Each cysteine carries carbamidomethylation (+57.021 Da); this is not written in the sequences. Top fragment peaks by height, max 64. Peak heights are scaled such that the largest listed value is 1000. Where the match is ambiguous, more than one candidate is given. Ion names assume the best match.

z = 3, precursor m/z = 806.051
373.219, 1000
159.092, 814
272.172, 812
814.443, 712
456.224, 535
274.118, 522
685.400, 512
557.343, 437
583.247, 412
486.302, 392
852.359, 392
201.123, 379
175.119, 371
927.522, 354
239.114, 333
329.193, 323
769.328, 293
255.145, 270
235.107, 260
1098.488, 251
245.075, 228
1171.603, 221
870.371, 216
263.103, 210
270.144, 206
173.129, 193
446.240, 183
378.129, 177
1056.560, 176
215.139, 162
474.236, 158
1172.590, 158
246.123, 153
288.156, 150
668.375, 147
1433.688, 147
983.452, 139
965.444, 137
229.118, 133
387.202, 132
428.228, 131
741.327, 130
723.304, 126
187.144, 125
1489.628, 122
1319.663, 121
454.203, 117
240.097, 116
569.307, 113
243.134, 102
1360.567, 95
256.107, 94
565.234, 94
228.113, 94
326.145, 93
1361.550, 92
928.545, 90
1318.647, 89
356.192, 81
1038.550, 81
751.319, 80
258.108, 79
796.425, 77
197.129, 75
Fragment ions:
- y_1, 175.119
- y_2, 272.172
- y_3, 373.219
- y_4, 486.302
- y_5, 557.343
- y_6, 685.400
- y_7, 814.443
- y_8, 927.522
- y_9, 1056.560
- y_10, 1171.603
- y_11, 1318.647
- y_12, 1433.688
- b_2, 239.114
- b_3, 326.145
- b_5, 454.203
- b_6, 583.247
- b_7, 769.328
- b_8, 870.371
- b_9, 983.452
- b_10, 1098.488
- b_12, 1360.567
- b_13, 1489.628
- y_2-NH3, 255.145
- y_3-NH3, 356.192
- y_6-NH3, 668.375
- y_7-H2O, 796.425
- y_9-H2O, 1038.550
- b_6-H2O, 565.234
- b_7-H2O, 751.319
- b_8-H2O, 852.359
- b_9-H2O, 965.444
- a_7, 741.327
- int(TI-CO), 187.144
- int(TI-H2O), 197.129
- int(ID-CO), 201.123
- int(TI), 215.139
- int(ID), 229.118
- int(DF-CO), 235.107
- int(EQ-H2O), 240.097
- int(EL), 243.134
- int(DE), 245.075
- int(EQ), 258.108
- int(DF), 263.103
- int(DFD), 378.129
- imm W, 159.092
Suggested sequence: THSAGEWTIDFDELEQAITPR
Confidence in the match: confident
PTMs: none | Elemental formula: C106H158N28O37 | Theoretical neutral mass: 2415.1343 Da | Bond coverage: 18 of 20 | Protein's organism: Madurella mycetomatis | Neutral mass: 2415.131 Da

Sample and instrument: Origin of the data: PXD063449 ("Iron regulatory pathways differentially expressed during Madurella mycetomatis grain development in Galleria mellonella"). Organism of origin: Madurella mycetomatis. Recorded for this sample: strain: MM55; material: mycelia; treatment: iron limitation; time: 7 days; medium: iron-deplete yeast nitrogen base with glucose and glutamine, pH 6.5; extract: SDS lysate, FASP tryptic digest. The protein sample was treated with trypsin for digestion. MS2 spectra: HCD, acquired on Q Exactive.